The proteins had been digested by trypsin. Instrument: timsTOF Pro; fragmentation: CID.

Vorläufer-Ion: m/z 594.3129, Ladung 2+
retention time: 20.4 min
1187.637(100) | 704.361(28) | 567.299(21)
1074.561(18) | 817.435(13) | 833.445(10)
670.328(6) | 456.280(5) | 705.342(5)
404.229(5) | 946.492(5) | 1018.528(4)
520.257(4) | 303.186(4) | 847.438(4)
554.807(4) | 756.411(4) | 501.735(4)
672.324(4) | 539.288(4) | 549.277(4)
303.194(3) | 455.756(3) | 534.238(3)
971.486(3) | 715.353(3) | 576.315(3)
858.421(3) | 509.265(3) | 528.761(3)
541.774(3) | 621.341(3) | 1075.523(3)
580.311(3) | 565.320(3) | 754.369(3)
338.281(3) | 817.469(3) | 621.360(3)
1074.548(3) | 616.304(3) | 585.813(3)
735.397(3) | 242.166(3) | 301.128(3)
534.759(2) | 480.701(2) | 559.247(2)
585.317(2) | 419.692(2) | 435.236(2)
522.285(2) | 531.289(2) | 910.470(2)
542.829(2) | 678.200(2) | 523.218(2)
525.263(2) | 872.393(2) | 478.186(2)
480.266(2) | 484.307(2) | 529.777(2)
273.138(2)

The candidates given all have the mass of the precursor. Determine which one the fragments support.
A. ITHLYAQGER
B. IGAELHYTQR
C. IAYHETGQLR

B, that is, IGAELHYTQR.

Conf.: almost certain, 99%
Peak assignments: 303.186 (y2) | 404.229 (y3) | 567.299 (y4) | 704.361 (y5) | 817.435 (y6) | 946.492 (y7) | 509.265 (y8^2) | 1074.548 (y9) | 621.341 (b6) | 549.277 (y4-18) | 528.761 (y9-18^2) | 585.317 (prec-18^2) | 585.813 (prec-17^2) | 1187.637 (prec)